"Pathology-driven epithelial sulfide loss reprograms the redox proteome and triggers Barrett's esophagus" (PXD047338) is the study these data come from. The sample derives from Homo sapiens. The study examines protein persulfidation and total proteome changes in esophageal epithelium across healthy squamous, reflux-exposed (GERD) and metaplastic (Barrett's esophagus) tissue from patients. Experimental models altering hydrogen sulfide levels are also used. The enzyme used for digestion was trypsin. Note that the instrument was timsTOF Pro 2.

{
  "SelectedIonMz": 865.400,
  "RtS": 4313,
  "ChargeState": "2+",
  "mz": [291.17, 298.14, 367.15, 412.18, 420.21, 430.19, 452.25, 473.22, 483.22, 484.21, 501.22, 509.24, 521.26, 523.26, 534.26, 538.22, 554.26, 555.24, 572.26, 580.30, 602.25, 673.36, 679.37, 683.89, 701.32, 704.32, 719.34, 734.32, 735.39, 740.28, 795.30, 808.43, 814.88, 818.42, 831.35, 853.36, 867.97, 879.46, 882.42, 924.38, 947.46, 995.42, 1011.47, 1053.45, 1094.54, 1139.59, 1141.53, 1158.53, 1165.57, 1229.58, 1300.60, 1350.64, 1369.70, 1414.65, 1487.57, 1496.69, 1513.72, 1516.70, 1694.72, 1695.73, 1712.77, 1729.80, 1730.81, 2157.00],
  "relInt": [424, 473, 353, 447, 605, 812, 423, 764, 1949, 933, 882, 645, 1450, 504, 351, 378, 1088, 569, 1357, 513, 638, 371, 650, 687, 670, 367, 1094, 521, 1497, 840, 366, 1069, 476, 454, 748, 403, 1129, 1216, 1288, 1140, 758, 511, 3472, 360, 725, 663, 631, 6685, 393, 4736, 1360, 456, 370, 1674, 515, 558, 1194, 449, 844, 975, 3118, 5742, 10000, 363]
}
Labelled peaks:
- y3, 291.17
- b3-H2O, 298.14
- b4-H2O, 412.18
- y4, 420.21
- b4, 430.19
- b5-H2O, 483.22
- b5-NH3, 484.21
- b5, 501.22
- y5, 521.26
- b6-H2O, 554.26
- b6-NH3, 555.24
- b6, 572.26
- b7-H2O, 701.32
- b7, 719.34
- y7, 735.39
- y8-CH4SO, 818.42
- b8-NH3, 831.35
- y8, 882.42
- y9-CH4SO, 947.46
- b9, 995.42
- y9, 1011.47
- y10-CH4SO, 1094.54
- y10, 1158.53
- y11-CH4SO, 1165.57
- y11, 1229.58
- y12, 1300.60
- y13, 1414.65
- y14-NH3, 1496.69
- y14, 1513.72
- precursor, 1729.80
- precursor isotope, 1730.81
Likeliest peptide: ESVNAAFEM[Oxidation]TLTEGSK 0.99
Modifications: oxidation on M9
Monoisotopic mass: 1728.7876 Da
Intensity explained: 71%
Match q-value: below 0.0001
From protein: Enoyl-CoA hydratase, mitochondrial (ECHS1, P30084)
Protein positions: 242-257
Taxon: Homo sapiens
Precursor neutral mass: 1728.785 Da
Order not shown by the fragments: E1-S2, T10-L11, G14-K16